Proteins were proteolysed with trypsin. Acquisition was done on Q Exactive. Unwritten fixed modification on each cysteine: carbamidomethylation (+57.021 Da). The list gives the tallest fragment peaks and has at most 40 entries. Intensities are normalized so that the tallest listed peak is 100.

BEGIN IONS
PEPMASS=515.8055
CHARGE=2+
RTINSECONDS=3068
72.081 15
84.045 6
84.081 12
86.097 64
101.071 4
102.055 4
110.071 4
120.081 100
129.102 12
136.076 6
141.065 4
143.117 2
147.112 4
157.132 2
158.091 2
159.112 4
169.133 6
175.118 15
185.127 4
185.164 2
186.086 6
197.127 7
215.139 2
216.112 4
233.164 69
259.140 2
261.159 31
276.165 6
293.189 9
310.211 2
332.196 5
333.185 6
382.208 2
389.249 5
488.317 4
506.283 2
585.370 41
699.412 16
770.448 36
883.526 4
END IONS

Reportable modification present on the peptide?
No.

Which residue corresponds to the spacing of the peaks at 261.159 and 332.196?
Taking the difference yields 71.037, in agreement with alanine (A), residue mass 71.037.

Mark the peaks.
{"175.118": "y1 +R", "276.165": "y2 +T", "389.249": "y3 +I", "488.317": "y4 +V", "585.370": "y5 +P", "293.189": "y5^2+", "699.412": "y6 +N", "770.448": "y7 +A", "883.526": "y8 +L", "261.159": "b2 +FL", "332.196": "b3 +A", "158.091": "y1-NH3", "259.140": "y2-NH3", "233.164": "a2", "157.132": "LA-CO internal", "169.133": "PV-CO internal", "185.127": "LA internal", "186.086": "AN internal", "197.127": "PV internal", "215.139": "IT internal", "310.211": "PVI internal", "382.208": "ANPV internal", "72.081": "immonium V", "86.097": "immonium L/I", "120.081": "immonium F"}

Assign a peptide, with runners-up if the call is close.
FLANPVITR
Confidence in the match: high, 99%

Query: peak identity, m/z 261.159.
m/z 261.159 corresponds to b2, i.e. the first 2 residues (FL), charge 1+.

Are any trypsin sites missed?
Missed sites: 0.

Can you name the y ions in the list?
y1, y2, y3, y4, y5, y6, y7 and y8.